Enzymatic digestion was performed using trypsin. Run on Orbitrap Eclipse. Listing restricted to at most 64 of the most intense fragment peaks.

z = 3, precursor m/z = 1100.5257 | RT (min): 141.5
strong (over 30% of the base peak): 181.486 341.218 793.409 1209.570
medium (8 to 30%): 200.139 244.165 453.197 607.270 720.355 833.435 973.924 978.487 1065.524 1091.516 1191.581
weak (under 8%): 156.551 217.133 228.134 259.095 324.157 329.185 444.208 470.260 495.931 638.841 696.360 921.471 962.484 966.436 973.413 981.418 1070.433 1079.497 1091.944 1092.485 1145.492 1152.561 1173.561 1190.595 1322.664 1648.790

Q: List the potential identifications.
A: {"NITDYLIEEVSAEEEELLGSSGGAPPEEPPK": "confident"}

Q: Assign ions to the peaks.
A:
200.14: a2
228.13: b2
244.17: y2
259.10: internal EE
324.16: internal PPE
329.19: b3
341.22: y3
444.21: b4
453.20: internal PPEE
470.26: y4
607.27: b5
696.36: y6
720.36: b6
793.41: y7
833.44: b7
921.47: y9
962.48: b8
978.49: y10
1065.52: y11
1091.52: b9
1152.56: y12
1173.56: b10-NH3
1190.60: b10
1191.58: y13-H2O
1209.57: y13
1322.66: y14